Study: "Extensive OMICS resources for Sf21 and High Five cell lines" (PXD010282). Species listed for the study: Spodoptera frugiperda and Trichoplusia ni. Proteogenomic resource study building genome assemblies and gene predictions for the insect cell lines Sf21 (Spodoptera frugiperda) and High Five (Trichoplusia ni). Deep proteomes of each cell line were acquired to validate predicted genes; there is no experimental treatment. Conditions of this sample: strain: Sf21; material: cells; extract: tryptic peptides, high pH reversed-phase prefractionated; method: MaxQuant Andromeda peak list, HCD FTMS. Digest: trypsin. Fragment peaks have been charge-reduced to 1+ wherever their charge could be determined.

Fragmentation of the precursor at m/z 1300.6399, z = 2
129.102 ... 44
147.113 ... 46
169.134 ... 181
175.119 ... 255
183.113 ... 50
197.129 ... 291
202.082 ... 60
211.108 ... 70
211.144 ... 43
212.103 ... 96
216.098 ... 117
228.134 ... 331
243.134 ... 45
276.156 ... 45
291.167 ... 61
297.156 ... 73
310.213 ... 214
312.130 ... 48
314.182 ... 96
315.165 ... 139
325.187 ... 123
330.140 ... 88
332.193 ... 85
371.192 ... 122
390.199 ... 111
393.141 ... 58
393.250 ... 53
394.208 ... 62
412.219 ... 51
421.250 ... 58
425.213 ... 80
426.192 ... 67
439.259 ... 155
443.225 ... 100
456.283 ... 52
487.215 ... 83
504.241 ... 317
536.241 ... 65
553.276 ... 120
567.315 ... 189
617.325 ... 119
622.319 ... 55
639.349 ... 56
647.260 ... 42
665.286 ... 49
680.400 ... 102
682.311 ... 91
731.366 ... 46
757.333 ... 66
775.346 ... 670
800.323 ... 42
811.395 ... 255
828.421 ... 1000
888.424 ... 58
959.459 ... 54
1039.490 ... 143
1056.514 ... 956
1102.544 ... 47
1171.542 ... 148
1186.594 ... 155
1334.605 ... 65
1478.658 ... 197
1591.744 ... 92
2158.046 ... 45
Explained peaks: 147.113: y1 +K | 276.156: y2 +E | 390.199: y3 +N | 504.241: y4 +N | 617.325: y5 +I | 731.366: y6 +N | 828.421: y7 +P | 959.459: y8 +M | 1056.514: y9 +P | 1171.542: y10 +D | 1334.605: y11 +Y | 1478.658: y13 +GS | 1591.744: y14 +L | 2158.046: y19 | 228.134: b2 +LN | 315.165: b3 +S | 443.225: b4 +Q | 639.349: b6 +PV | 129.102: y1-H2O | 487.215: y4-NH3 | 811.395: y7-NH3 | 1039.490: y9-NH3 | 211.108: b2-NH3 | 297.156: b3-H2O | 425.213: b4-H2O | 622.319: b6-NH3 | 169.134: internal-PV-CO | 197.129: internal-PV | 202.082: internal-NS | 212.103: internal-PN | 216.098: internal-SQ | 243.134: internal-IE | 310.213: internal-PVI | 312.130: internal-NSQ-H2O | 325.187: internal-QPV | 330.140: internal-NSQ | 371.192: internal-IEQ | 412.219: internal-SQPV | 553.276: internal-PNINN | 567.315: internal-PVIEQ | 680.400: internal-PVIEQL | 682.311: internal-PNINNE
Proposed peptide: LNSQPVIEQLGSYDPMPNINNEK (uncertain) / INSQPVIEQLGSYDPMPNINNEK (uncertain)